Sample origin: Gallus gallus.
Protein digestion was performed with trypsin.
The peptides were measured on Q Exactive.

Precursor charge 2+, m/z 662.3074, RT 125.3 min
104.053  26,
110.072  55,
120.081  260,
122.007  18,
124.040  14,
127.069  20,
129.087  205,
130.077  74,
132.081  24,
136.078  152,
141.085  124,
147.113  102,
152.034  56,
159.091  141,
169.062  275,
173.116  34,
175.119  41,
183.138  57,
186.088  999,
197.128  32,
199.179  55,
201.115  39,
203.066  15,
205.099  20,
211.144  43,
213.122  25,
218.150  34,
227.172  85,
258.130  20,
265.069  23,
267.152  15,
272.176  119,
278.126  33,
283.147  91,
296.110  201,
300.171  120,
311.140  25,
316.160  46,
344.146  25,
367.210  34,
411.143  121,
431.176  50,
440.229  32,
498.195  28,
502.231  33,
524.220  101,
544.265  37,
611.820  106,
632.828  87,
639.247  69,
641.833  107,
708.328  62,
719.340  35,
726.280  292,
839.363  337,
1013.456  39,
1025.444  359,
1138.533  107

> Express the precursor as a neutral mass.
The expression (m/z − 1.00728) × 2 evaluates to 1322.600 Da.

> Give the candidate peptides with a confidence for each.
GQIWLSDLDC(+45.99)K 0.99

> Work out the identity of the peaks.
y1 = 147.11, Imm-W = 159.09, b2-NH3 = 169.06, b2 = 186.09, int(SD) = 203.07, int(IW-CO) = 272.18, y2 = 296.11, int(IW) = 300.17, int(DLD) = 344.15, int(SDLD) = 431.18, int(WLSD) = 502.23, y4 = 524.22, y5 = 639.25, y6 = 726.28, y7 = 839.36, y8 = 1025.44, y9 = 1138.53

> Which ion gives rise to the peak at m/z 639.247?
Identity of m/z 639.247: y5 - the last 5 residues (DLDCK), charge 1+.

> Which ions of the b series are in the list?
b2.

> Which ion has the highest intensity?
The peak at m/z 186.088 is b2: the first 2 residues (GQ), charge 1+.

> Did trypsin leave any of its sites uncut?
No missed cleavages.